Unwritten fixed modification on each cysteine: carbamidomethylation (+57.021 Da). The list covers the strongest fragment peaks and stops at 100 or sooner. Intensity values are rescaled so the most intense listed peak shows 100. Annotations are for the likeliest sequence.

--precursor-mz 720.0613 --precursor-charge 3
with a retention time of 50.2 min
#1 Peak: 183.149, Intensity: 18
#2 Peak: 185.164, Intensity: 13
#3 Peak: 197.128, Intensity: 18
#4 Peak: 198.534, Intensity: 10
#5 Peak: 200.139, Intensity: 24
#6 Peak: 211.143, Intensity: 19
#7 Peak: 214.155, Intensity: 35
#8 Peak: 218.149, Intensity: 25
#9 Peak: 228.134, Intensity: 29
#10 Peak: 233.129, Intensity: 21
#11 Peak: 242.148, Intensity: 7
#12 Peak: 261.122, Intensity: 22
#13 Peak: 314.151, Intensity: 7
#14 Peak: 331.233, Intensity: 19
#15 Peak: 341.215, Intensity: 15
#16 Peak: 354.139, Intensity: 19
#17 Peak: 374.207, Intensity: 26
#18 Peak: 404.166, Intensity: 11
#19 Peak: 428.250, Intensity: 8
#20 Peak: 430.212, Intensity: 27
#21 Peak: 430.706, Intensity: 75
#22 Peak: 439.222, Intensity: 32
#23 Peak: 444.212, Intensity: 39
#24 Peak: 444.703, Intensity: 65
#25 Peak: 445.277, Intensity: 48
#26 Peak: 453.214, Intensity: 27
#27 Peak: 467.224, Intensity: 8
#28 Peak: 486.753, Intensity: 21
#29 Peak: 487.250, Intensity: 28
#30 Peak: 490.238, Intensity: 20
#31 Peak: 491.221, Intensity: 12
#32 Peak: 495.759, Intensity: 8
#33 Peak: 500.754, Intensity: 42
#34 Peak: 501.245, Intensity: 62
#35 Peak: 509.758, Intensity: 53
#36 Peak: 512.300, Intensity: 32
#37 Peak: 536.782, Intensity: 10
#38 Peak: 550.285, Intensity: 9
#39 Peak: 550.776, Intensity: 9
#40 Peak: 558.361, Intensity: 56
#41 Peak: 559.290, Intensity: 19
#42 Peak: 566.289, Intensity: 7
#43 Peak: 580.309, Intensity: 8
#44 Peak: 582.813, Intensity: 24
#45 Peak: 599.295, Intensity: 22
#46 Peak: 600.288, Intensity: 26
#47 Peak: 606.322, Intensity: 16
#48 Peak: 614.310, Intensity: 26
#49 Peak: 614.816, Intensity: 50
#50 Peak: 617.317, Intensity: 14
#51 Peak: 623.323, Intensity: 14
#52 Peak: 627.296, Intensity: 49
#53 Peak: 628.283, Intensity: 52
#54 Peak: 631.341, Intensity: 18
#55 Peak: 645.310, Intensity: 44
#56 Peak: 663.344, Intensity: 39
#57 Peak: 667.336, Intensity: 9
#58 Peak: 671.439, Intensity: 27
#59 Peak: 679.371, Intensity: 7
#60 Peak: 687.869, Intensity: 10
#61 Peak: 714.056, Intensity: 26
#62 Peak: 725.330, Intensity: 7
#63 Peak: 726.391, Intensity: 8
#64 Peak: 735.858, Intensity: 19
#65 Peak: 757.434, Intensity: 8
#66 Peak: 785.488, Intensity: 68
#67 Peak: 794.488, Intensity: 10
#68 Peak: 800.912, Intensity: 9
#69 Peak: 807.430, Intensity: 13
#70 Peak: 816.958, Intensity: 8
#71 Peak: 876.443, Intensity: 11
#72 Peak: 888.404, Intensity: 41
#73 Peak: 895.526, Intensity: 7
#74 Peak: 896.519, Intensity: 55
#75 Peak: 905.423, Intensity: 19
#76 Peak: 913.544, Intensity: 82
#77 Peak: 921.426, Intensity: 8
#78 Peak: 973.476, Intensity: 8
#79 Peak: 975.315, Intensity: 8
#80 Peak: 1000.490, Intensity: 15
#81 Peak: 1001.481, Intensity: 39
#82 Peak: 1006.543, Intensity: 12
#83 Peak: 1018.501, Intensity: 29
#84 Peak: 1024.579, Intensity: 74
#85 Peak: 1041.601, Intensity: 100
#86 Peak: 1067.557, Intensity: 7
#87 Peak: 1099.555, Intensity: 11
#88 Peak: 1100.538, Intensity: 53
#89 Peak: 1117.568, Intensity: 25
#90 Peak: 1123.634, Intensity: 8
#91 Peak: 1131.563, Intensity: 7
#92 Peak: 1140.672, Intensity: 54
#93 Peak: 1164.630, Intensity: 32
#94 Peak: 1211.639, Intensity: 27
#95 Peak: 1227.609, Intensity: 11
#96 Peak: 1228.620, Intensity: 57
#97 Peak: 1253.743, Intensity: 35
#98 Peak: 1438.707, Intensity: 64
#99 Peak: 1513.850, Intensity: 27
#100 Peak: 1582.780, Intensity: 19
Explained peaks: 200.139: y2-H2O; 214.155: a2; 218.149: y2; 228.134: internal VQ; 233.129: internal PY-CO; 242.148: b2; 261.122: internal PY; 314.151: b5-H2O 2+; 331.233: y3; 341.215: internal LVQ; 374.207: internal PYL; 404.166: internal EHH; 428.250: y4-NH3; 444.212: b7-H2O 2+; 444.703: b7-NH3 2+; 445.277: y4; 453.214: b7 2+; 490.238: b4-H2O; 491.221: b4-NH3; 500.754: b8-H2O 2+; 501.245: b8-NH3 2+; 509.758: b8 2+; 550.285: b9-H2O 2+; 550.776: b9-NH3 2+; 558.361: y5; 559.290: b9 2+; 614.310: b10-H2O 2+; 614.816: b10-NH3 2+; 617.317: a5; 623.323: b10 2+; 627.296: b5-H2O; 628.283: b5-NH3; 645.310: b5; 671.439: y6; 714.056: p-H2O 3+; 725.330: b6-NH3; 735.858: b12-NH3 2+; 757.434: y13 2+; 785.488: y7; 800.912: b13 2+; 888.404: b7-NH3; 896.519: y8-NH3; 905.423: b7; 913.544: y8; 1000.490: b8-H2O; 1001.481: b8-NH3; 1006.543: b17 2+; 1018.501: b8; 1024.579: y9-NH3; 1041.601: y9; 1099.555: b9-H2O; 1100.538: b9-NH3; 1117.568: b9; 1123.634: y10-NH3; 1140.672: y10; 1227.609: b10-H2O; 1228.620: b10-NH3; 1253.743: y11; 1513.850: y13
Best candidate: QIEHHPYLVQQNLLNLAK, very high, 99%
Precursor mass error: -3.4 ppm | Intensity explained: 71% | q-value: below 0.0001 | Specificity: one end was not made by the enzyme

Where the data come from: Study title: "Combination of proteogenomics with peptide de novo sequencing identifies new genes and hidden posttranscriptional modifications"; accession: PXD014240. The biological source of the sample is Sordaria macrospora. Sample conditions: strain: R19027 (wild type); genotype: wild type; genome: PRJNA391581; material: mycelium; time: 7 days; medium: BMM liquid medium; method: trypsin digestion, pH 8. The peptides result from digestion with trypsin.